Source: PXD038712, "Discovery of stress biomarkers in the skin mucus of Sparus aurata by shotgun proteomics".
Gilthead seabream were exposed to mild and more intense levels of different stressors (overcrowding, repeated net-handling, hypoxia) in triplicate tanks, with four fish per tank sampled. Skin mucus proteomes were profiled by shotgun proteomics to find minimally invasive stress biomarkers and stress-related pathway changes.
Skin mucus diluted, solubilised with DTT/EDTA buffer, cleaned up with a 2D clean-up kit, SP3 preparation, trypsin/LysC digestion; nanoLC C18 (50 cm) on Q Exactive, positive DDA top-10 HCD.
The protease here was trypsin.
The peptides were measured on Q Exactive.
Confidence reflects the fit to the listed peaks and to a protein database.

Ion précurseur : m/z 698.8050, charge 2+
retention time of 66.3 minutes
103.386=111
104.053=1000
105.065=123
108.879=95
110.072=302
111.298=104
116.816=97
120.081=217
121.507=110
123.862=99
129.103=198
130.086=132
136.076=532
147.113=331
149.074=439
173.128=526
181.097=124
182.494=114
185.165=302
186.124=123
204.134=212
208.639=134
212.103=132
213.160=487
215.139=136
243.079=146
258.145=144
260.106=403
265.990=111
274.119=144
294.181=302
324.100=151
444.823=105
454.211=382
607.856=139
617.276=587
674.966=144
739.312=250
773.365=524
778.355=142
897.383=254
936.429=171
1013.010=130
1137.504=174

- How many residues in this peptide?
  11 amino acid residues.

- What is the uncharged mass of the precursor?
  Multiplying (m/z − 1.00728) by 2 gives a neutral mass of 1395.595 Da.

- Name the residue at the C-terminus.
  Lysine, K.

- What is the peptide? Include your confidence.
  MQNSYGVYC[Carbamidomethyl]FK (99%)

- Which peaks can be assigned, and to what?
  104.05 (Imm-M), 120.08 (Imm-F), 129.10 (y1-H2O), 130.09 (y1-NH3), 136.08 (Imm-Y), 147.11 (y1), 243.08 (b2-NH3), 260.11 (b2), 294.18 (y2), 324.10 (internal YC[Carbamidomethyl]), 454.21 (y3), 617.28 (y4), 773.37 (y6), 936.43 (y7), 1137.50 (y9)